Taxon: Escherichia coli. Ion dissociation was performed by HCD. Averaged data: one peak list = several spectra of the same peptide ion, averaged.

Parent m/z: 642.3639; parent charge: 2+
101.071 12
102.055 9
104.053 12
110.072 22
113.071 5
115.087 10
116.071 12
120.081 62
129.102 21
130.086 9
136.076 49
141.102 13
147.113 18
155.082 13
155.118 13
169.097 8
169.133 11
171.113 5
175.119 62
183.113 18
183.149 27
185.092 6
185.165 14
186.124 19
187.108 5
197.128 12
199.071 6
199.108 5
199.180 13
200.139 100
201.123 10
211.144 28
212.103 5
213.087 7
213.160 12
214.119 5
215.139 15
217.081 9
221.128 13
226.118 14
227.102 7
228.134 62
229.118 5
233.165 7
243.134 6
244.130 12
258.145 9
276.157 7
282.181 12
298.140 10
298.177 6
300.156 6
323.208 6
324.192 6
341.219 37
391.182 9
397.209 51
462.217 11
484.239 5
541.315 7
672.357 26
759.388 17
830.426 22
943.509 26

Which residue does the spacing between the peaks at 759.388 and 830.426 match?
With a residue mass of 71.037, alanine (A) matches the gap of 71.038.

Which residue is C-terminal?
K, that is, lysine.

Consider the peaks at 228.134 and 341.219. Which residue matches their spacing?
Observed difference: 113.085. Matching residue: leucine or isoleucine (L/I). Residue mass: 113.084.

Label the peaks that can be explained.
147.11	y1 +K
276.16	y2 +E
391.18	y3 +D
462.22	y4 +A
672.36	y6 +PL
759.39	y7 +S
830.43	y8 +A
943.51	y9 +L
228.13	b2 +NL
341.22	b3 +I
129.10	y1-H2O
130.09	y1-NH3
258.15	y2-H2O
323.21	b3-H2O
324.19	b3-NH3
200.14	a2
282.18	internal PLA
298.18	internal SPL
300.16	internal LAD
397.21	internal PLAD
102.06	imm(E)

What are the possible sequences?
* NLILASPLADEK (prob. 99%)

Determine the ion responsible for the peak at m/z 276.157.
The identity of the m/z 276.157 peak is y2: the last 2 residues (EK), charge 1+.

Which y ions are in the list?
y1, y2, y3, y4, y6, y7, y8 and y9.

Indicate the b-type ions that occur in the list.
b2 and b3.